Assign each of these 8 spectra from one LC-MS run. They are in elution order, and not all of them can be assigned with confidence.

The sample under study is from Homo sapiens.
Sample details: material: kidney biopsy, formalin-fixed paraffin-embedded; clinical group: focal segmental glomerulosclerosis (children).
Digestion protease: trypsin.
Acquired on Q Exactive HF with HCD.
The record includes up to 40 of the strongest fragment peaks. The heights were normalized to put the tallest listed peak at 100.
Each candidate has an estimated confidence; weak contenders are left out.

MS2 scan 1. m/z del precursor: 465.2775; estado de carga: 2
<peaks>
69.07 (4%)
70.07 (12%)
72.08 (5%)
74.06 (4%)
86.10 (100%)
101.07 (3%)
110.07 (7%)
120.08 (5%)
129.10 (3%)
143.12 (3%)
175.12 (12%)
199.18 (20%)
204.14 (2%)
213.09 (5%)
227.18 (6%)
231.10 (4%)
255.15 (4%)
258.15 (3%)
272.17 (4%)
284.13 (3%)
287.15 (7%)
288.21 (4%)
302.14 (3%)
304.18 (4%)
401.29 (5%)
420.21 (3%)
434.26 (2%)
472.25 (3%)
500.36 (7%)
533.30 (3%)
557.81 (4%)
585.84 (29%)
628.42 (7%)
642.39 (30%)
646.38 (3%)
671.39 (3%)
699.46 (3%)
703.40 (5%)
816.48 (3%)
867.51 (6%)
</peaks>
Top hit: (fo)-TTAQVLIR (probable, 85%)
Error: +6.7 ppm; Matched intensity: 56%; Neutral mass: 928.540 Da
Matched peaks:
m/z 86.10: immonium L/I
m/z 199.18: internal LI-CO
m/z 175.12: y1
m/z 628.42: y5
m/z 500.36: y4
m/z 227.18: internal LI
m/z 72.08: immonium V
m/z 401.29: y3
m/z 213.09: b2-H2O
m/z 231.10: b2
m/z 74.06: immonium T
m/z 288.21: y2
m/z 302.14: b3
m/z 284.13: b3-H2O
m/z 101.07: immonium Q
m/z 699.46: y6

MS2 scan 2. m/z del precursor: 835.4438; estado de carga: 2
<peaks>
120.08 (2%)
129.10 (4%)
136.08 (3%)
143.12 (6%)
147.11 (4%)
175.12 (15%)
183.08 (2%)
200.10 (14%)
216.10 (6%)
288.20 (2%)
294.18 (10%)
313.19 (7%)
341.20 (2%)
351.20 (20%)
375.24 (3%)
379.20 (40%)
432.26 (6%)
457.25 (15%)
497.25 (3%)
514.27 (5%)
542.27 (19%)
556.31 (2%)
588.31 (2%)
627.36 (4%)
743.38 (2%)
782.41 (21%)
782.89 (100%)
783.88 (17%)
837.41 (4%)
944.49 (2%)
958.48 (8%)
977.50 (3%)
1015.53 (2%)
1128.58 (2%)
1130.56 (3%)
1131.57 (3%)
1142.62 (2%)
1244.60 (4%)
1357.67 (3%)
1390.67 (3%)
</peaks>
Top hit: AQIINDAFNLASAH(cam)K (possible, 40%)
Neutral mass: 1668.873 Da
Matched peaks:
m/z 200.10: b2
m/z 313.19: b3
m/z 1244.60: y11
m/z 147.11: y1
m/z 129.10: y1-H2O
m/z 1357.67: y12
m/z 1131.57: y10 M+1
m/z 1130.56: y10
m/z 183.08: b2-NH3
m/z 944.49: y8
m/z 1015.53: y9
m/z 120.08: immonium F
m/z 341.20: y2

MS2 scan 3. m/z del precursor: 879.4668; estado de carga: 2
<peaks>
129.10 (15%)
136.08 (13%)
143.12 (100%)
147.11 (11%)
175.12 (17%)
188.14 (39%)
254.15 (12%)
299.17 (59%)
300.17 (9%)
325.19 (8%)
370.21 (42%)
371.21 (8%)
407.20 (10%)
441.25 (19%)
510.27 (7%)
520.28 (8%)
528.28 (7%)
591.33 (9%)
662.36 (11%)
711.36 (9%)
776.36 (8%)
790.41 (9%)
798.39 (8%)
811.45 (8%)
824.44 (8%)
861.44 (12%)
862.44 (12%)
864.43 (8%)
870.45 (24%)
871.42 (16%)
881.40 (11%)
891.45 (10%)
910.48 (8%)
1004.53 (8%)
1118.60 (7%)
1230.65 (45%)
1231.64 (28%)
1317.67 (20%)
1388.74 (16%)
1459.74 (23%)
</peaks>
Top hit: (cam)-LQAASPELTQAAIMEK (likely, 70%)
Neutral mass: 1756.919 Da
Matched peaks:
m/z 143.12: a1
m/z 299.17: b2
m/z 1230.65: y11
m/z 370.21: b3
m/z 870.45: precursor-H2O^2+
m/z 1459.74: y14
m/z 1317.67: y12
m/z 441.25: b4
m/z 1388.74: y13
m/z 129.10: y1-H2O
m/z 662.36: y6
m/z 147.11: y1
m/z 891.45: y8
m/z 407.20: y3
m/z 591.33: y5
m/z 790.41: y7
m/z 1004.53: y9
m/z 520.28: y4
m/z 510.27: b5-H2O
m/z 528.28: b5

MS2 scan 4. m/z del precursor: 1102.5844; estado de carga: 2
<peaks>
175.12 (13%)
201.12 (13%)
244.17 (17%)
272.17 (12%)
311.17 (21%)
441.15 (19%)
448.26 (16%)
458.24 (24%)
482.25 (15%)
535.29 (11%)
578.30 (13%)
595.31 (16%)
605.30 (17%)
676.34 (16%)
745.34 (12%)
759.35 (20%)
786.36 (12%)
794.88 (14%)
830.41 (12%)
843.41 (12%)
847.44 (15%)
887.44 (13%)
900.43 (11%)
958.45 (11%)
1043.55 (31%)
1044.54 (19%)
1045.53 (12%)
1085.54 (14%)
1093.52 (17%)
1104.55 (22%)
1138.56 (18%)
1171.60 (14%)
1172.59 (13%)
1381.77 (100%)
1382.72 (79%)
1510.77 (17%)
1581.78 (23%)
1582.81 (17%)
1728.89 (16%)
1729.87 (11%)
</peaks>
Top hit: SIAGFFAEPIQGVN(-nh3)GVVQYPK (unlikely, 35%)
Neutral mass: 2203.154 Da
Matched peaks:
m/z 1381.77: y13
m/z 1043.55: y10
m/z 458.24: b5-H2O
m/z 311.17: b4-H2O
m/z 605.30: b6-H2O
m/z 1510.77: y14
m/z 244.17: y2
m/z 676.34: b7-H2O
m/z 1728.89: y16
m/z 1171.60: y11
m/z 201.12: b2
m/z 535.29: y4

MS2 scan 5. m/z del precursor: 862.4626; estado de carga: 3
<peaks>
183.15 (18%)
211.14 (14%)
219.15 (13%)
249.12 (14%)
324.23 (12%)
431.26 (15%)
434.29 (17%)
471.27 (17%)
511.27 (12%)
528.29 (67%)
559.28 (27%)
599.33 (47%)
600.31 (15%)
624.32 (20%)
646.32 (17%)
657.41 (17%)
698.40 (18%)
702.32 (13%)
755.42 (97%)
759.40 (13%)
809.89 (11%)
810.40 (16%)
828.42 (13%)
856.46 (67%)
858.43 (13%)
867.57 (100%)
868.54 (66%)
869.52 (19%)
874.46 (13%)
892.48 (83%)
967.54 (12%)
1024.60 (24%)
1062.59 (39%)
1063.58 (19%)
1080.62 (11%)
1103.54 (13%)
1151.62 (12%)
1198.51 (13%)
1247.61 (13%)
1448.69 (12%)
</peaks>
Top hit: GGYDVEIK(me)NITDELGVLGVAGPQAR (unlikely, 15%); alternatively GGYDVE(me)IKNITDELGVLGVAGPQAR (unlikely, 5%); alternatively GGYDVEIKNITDE(me)LGVLGVAGPQAR (unlikely, 5%)
Same sequence; the site is what is uncertain.
Neutral mass: 2584.366 Da
Matched peaks under the best match:
m/z 755.42: y8
m/z 528.29: y5
m/z 856.46: precursor-H2O^3+
m/z 599.33: y6
m/z 1024.60: y11
m/z 698.40: y7
m/z 471.27: y4
m/z 858.43: b8-H2O
m/z 511.27: y5-NH3
m/z 1448.69: b13
m/z 809.89: b15^2+

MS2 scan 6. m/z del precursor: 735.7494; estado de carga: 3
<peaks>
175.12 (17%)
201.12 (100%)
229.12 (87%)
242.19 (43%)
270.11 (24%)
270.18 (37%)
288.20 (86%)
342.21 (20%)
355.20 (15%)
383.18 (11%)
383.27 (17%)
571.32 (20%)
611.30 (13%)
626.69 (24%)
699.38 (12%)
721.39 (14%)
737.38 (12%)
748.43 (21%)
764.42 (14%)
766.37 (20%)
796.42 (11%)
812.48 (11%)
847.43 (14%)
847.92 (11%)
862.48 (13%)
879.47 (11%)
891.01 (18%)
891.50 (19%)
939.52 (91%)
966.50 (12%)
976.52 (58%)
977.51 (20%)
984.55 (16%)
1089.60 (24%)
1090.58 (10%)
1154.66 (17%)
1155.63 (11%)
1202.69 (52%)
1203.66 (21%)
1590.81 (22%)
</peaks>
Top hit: DIVPGDIVEIAVGDK(me)VPADIR (likely, 65%); alternatively DIVPGDIVEIAVGD(me)KVPADIR (unlikely, 20%)
Same sequence; the site is what is uncertain.
Neutral mass: 2204.226 Da
Matched peaks under the best match:
m/z 201.12: a2
m/z 939.52: y18^2+
m/z 229.12: b2
m/z 288.20: y2
m/z 242.19: internal K(me)V
m/z 270.11: internal PGD
m/z 626.69: y18^3+
m/z 748.43: y14^2+
m/z 1203.66: b12-H2O
m/z 571.32: y5
m/z 175.12: y1
m/z 1154.66: y11
m/z 984.55: y9
m/z 611.30: internal PGDIVE
m/z 862.48: y16^2+
m/z 812.48: y7

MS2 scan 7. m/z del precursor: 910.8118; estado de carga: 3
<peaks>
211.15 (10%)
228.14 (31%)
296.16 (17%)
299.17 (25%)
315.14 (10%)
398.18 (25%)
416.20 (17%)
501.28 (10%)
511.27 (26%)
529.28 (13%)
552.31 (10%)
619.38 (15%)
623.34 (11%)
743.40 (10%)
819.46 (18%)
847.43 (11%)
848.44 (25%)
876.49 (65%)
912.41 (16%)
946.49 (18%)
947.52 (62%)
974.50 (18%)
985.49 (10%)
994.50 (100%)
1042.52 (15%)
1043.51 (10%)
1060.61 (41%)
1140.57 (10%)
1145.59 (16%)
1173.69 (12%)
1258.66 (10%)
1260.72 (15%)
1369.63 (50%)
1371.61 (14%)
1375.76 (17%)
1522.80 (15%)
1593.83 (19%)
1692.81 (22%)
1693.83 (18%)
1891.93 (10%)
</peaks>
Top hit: AGWTIITPPTPIIPDDH(cam)PLWMSSK (unlikely, 35%)
Neutral mass: 2729.414 Da
Matched peaks:
m/z 994.50: y17^2+
m/z 1369.63: y11
m/z 511.27: b5-H2O
m/z 848.44: y7
m/z 398.18: b4-H2O
m/z 296.16: internal TPP
m/z 416.20: b4
m/z 619.38: internal PPTPII
m/z 1042.52: y8
m/z 529.28: b5
m/z 315.14: b3
m/z 501.28: a5
m/z 985.49: y17-H2O^2+
m/z 743.40: b7

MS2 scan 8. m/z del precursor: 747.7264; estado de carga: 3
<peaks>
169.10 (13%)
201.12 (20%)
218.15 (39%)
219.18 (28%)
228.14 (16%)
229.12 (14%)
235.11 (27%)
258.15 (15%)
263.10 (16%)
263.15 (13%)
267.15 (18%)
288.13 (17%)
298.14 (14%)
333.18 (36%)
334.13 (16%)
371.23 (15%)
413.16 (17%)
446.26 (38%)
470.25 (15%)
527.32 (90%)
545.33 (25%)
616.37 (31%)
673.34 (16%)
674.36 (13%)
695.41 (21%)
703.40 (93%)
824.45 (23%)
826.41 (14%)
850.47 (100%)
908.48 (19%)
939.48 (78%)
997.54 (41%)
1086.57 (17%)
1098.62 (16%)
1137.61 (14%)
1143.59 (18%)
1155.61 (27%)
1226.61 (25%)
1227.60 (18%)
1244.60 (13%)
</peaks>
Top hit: IK(me)VGDPAEDFGTFFSAVIDAK (likely, 65%); alternatively IKVGD(me)PAEDFGTFFSAVIDAK (unlikely, 20%)
Same sequence; the site is what is uncertain.
Neutral mass: 2240.157 Da
Matched peaks under the best match:
m/z 850.47: y8
m/z 703.40: y7
m/z 527.32: b5
m/z 939.48: b9
m/z 997.54: y9
m/z 218.15: y2
m/z 446.26: y4
m/z 333.18: y3
m/z 616.37: y6
m/z 1155.61: y11
m/z 235.11: internal FS
m/z 545.33: y5
m/z 1226.61: b12-H2O
m/z 824.45: b8
m/z 695.41: b7
m/z 201.12: y2-NH3
m/z 1143.59: b11
m/z 1227.60: b12-NH3
m/z 1086.57: b10
m/z 470.25: b9^2+
m/z 1137.61: y11-H2O
m/z 229.12: internal ID
m/z 298.14: internal PAE
m/z 169.10: internal PA
m/z 1244.60: b12